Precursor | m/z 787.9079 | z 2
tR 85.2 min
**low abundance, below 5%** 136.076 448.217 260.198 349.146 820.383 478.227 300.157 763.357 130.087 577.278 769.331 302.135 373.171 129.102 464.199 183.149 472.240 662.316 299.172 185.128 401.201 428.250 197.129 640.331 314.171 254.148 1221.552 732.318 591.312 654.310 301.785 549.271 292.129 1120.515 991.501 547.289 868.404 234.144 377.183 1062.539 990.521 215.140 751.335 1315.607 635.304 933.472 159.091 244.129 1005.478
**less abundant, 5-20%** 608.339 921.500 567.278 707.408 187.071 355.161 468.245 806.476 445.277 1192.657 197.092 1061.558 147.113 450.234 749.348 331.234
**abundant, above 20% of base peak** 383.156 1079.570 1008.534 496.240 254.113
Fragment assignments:
147.113  y1+
260.198  y2+
331.234  y3+
445.277  y4+
608.339  y5+
707.408  y6+
806.476  y7+
921.500  y8+
1008.534  y9+
1079.570  y10+
1192.657  y11+
197.092  b2+
254.113  b3+
383.156  b4+
496.240  b5+
567.278  b6+
654.310  b7+
769.331  b8+
868.404  b9+
1315.607  b13+
129.102  y1-H2O+
130.087  y1-NH3+
428.250  y4-NH3+
591.312  y5-NH3+
990.521  y9-H2O+
991.501  y9-NH3+
1061.558  y10-H2O+
1062.539  y10-NH3+
478.227  b5-H2O+
549.271  b6-H2O+
355.161  a4+
468.245  a5+
185.128  int. IA
187.071  int. GE
299.172  int. NAI
300.157  int. GEI
302.135  int. SDV
314.171  int. EIA
373.171  int. ASDV
377.183  int. VYN
401.201  int. EIAS
448.217  int. VYNA
136.076  imm(Y)
Best candidate: VD[-18.0106]GEIASDVVYNAIK
Confidence: very likely
Modifications: dehydration on D2
Elemental formula: C70H111N17O24
Precursor error: +1.6 ppm
Backbone bonds with an ion: 13 of 14
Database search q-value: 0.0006
Source protein: NADP-dependent oxidoreductase domain-containing protein (SMACR_04649, A0A8S8ZGR5)
Residues: 134-148

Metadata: Biological source: Sordaria macrospora. Experimental condition: strain: R19027 (wild type); genotype: wild type; genome: PRJNA391581; material: mycelium; time: 7 days; medium: BMM liquid medium; method: trypsin digestion, pH 8. Digestion: trypsin.